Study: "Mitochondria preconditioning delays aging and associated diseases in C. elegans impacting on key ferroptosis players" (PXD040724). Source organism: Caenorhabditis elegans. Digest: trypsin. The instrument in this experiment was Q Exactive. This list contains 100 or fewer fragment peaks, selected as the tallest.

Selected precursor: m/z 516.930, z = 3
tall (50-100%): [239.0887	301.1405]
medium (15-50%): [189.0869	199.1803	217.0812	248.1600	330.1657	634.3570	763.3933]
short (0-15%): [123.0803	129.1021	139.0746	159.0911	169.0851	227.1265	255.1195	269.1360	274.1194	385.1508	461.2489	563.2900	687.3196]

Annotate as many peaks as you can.
y1-H2O (129.1021) | imm. W (159.0911) | a2 (189.0869) | b2 (217.0812) | y2 (248.1600) | internal SW (274.1194) | b3 (330.1657) | y5 (634.3570) | b6 (687.3196) | y6 (763.3933)

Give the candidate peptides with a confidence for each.
1. SELIEDVESWLTK | 99%

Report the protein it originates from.
Probable prefoldin subunit 3 (pfd-3, O18054), residues 16 to 28.

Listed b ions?
b2, b3 and b6.